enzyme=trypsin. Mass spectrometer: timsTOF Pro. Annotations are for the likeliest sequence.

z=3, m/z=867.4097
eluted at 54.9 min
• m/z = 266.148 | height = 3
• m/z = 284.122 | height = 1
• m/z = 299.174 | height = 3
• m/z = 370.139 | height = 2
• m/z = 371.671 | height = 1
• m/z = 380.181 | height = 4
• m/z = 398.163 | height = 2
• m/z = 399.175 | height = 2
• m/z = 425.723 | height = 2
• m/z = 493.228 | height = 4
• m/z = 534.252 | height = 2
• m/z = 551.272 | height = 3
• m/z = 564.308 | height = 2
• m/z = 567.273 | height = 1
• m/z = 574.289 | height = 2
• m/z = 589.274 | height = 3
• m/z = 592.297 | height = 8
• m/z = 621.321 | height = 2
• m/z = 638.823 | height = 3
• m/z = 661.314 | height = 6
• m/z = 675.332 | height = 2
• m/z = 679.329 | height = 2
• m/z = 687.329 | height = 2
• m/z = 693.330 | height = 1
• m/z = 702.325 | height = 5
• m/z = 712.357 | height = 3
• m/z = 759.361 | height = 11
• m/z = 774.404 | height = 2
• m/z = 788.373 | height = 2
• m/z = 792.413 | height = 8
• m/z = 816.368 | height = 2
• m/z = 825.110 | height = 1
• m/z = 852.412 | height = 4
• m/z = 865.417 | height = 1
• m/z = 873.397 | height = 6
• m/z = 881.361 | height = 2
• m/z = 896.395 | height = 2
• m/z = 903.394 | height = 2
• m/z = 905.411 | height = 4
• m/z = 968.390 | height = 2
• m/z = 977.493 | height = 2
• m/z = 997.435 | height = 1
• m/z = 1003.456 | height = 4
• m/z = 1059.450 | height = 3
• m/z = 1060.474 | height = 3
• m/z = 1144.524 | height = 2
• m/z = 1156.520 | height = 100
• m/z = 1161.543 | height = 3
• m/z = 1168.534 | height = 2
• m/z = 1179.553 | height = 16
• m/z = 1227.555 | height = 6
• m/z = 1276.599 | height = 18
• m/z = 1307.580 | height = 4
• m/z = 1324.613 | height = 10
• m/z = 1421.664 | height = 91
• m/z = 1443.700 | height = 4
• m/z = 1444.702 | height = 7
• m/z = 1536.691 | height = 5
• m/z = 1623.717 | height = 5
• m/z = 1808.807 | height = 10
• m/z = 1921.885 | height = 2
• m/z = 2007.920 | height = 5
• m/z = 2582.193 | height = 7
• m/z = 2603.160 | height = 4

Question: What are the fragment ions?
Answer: 266.148 int. PPA, 284.122 int. PGE, 371.671 y6-NH3++, 380.181 y6++, 398.163 int. PGEN, 493.228 b4+, 534.252 y4+, 574.289 b5-H2O+, 592.297 b5+, 661.314 b6-H2O+, 679.329 b6+, 702.325 y13-H2O++, 759.361 y6+, 774.404 b7-H2O+, 792.413 b7+, 873.397 y7+, 896.395 y17-NH3++, 977.493 b9+, 1156.520 y10+, 1161.543 b11-H2O+, 1179.553 b11+, 1227.555 y11+, 1276.599 b12+, 1307.580 y12-NH3+, 1324.613 y12+, 1421.664 y13+, 1444.702 b14+, 1536.691 y14+, 1623.717 y15+, 1808.807 y17+, 1921.885 y18+

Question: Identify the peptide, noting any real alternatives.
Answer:
* YLSEVSLGQSDPPAPGENPQEETR - almost certain, 99%

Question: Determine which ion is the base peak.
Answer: The ion y10+ gives the peak at m/z 1156.520; it corresponds to the last 10 residues (PGENPQEETR), charge 1+.

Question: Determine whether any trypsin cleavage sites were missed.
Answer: Zero.